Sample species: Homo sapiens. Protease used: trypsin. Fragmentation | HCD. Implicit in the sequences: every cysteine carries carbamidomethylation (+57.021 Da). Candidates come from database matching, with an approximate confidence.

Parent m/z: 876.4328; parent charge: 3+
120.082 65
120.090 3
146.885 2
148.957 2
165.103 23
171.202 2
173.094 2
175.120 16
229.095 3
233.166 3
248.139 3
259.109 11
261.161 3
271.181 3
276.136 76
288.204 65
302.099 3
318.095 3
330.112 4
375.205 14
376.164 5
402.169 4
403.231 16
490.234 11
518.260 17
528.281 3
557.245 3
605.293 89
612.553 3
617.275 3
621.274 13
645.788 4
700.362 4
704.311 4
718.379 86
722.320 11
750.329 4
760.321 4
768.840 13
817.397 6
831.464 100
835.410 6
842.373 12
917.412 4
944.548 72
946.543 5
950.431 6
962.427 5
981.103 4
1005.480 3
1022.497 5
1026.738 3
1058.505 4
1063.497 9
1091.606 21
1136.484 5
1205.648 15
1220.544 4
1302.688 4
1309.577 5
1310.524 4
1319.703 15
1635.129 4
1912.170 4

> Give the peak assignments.
175.120 y1+, 288.204 y2+, 403.231 y3+, 518.260 y4+, 605.293 y5+, 718.379 y6+, 831.464 y7+, 944.548 y8+, 1091.606 y9+, 1205.648 y10+, 1319.703 y11+, 276.136 b2+, 375.205 b3+, 490.234 b4+, 621.274 b5+, 722.320 b6+, 835.410 b7+, 950.431 b8+, 271.181 y2-NH3+, 700.362 y6-H2O+, 1302.688 y11-NH3+, 259.109 b2-NH3+, 704.311 b6-H2O+, 817.397 b7-H2O+, 248.139 a2+, 173.094 int(TA), 229.095 int(NN), 233.166 int(FL-CO), 261.161 int(FL), 302.099 int(DAD), 318.095 int(SDD), 376.164 int(NNF), 120.082 immonium F

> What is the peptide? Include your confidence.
{"FQVDMTLDADTANNFLLISDDLR": 0.99}

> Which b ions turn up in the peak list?
b2, b3, b4, b5, b6, b7 and b8.